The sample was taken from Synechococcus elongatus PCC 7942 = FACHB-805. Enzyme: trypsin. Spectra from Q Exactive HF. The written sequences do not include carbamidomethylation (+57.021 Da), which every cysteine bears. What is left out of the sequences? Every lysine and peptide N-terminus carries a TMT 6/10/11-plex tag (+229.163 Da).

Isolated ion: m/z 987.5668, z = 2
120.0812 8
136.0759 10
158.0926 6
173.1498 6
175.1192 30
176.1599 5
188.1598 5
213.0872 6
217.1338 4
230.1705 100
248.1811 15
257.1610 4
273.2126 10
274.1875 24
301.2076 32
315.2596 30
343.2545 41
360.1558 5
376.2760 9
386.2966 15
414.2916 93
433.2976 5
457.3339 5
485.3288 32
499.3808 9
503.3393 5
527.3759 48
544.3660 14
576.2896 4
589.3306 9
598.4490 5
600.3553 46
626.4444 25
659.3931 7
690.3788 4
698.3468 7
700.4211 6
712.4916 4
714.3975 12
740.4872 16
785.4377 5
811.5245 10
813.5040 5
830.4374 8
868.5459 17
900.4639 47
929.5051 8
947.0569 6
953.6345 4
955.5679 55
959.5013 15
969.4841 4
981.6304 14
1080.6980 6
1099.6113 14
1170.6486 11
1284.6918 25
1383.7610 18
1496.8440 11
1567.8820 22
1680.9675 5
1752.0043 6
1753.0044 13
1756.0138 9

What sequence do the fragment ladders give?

Precursor (2+) at m/z 987.5668: neutral mass 1973.119 Da.

y ladder, starting at 19.018 for water plus a proton, read from the C-terminus:
y1 175.1192: +156.1014 = R
y2 274.1875: +99.0683 = V
y? 589.3306: +315.1431 = a gap of unknown composition
y? 690.3788: +101.0482 = T
Intact peptide (MH+) less the final y ion: 1283.75 = a gap of unknown composition

Stepping through the b ions from the N-terminus, beginning from a proton (1.007):
b1 343.2545: +342.2472 = L/I with the terminal +229.16
b2 414.2916: +71.0371 = A
b3 527.3759: +113.0843 = L/I
b4 626.4444: +99.0685 = V
b5 740.4872: +114.0428 = N
b6 811.5245: +71.0373 = A
b7 868.5459: +57.0214 = G
b8 981.6304: +113.0845 = L/I
b9 1080.6980: +99.0676 = V

b 1080.6980 plus y 690.3788 differs from the neutral mass plus two protons by 204.06 = tentatively G + M(+15.99), order unknown

Putting the steps together: LALVNAGLV<204.06>T<315.1431>VR. This is not a full sequence. Read L as L or I.

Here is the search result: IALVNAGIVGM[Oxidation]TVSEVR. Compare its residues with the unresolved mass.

204.06 = GM[Oxidation] (calculated 204.057)
315.1431 = VSE (calculated 315.143)
The peptide's calculated mass is 1973.118 Da.

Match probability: 99%
Peak annotations: {"158.0926": "y1-NH3", "175.1192": "y1", "230.1705": "cleaved tag", "257.1610": "y2-NH3", "274.1875": "y2", "315.2596": "a1", "343.2545": "b1", "386.2966": "a2", "414.2916": "b2", "499.3808": "a3", "527.3759": "b3", "589.3306": "y5", "598.4490": "a4", "626.4444": "b4", "690.3788": "y6", "712.4916": "a5", "740.4872": "b5", "811.5245": "b6", "830.4374": "y8-CH4SO", "868.5459": "b7", "929.5051": "y9-CH4SO", "953.6345": "a8", "955.5679": "precursor-CH4SO^2+", "981.6304": "b8", "1080.6980": "b9", "1099.6113": "y11-CH4SO", "1170.6486": "y12-CH4SO", "1284.6918": "y13-CH4SO", "1383.7610": "y14-CH4SO", "1496.8440": "y15-CH4SO", "1567.8820": "y16-CH4SO"}